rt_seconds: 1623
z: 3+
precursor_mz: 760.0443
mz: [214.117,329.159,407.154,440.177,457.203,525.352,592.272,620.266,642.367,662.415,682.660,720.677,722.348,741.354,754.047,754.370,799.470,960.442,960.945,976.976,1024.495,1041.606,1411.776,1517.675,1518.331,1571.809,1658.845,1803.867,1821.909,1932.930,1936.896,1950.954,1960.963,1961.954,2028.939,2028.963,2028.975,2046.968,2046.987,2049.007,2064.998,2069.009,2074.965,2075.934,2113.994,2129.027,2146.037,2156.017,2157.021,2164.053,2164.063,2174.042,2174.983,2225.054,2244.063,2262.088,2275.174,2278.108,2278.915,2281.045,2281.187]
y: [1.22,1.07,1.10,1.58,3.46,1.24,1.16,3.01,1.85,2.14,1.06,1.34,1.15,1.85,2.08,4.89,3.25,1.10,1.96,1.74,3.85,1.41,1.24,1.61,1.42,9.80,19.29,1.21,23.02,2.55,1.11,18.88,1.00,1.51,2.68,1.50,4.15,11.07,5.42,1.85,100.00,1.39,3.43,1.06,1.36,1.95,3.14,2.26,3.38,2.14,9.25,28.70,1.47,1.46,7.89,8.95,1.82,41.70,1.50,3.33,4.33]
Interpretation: NVNEYSC[Carbamidomethyl]QLEEIHHIHKK (confidence 99%)
Mods: carbamidomethylation on C7
Elemental formula: C98H152N30O31S
Precursor mass error: +6.6 ppm
Matched intensity: 70%
Species: Chryseobacterium nematophagum
Ions assigned: 214.117 -> b(2) | 407.154 -> NEY internal | 440.177 -> b(4)-NH3 | 457.203 -> b(4) | 525.352 -> y(4) | 592.272 -> a(5) | 620.266 -> b(5) | 642.367 -> y(10)^2 | 662.415 -> y(5) | 754.047 -> precursor-H2O^3 | 754.370 -> precursor-NH3^3 | 799.470 -> y(6) | 1024.495 -> y(16)-NH3^2 | 1041.606 -> y(8) | 1411.776 -> y(11) | 1571.809 -> y(12) | 1658.845 -> y(13) | 1821.909 -> y(14) | 1932.930 -> y(15)-H2O | 1950.954 -> y(15) | 2046.987 -> y(16)-H2O | 2064.998 -> y(16) | 2113.994 -> b(17)-H2O | 2146.037 -> y(17)-H2O | 2164.063 -> y(17) | 2278.108 -> precursor

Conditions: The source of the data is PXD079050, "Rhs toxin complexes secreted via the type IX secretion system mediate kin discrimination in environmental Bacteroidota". Material from Chryseobacterium nematophagum was analysed. Experimental condition: material: culture supernatant (secreted proteins); genotype: wild type; time: overnight culture; extract: TCA precipitation. enzyme=trypsin. These spectra were measured on timsTOF HT.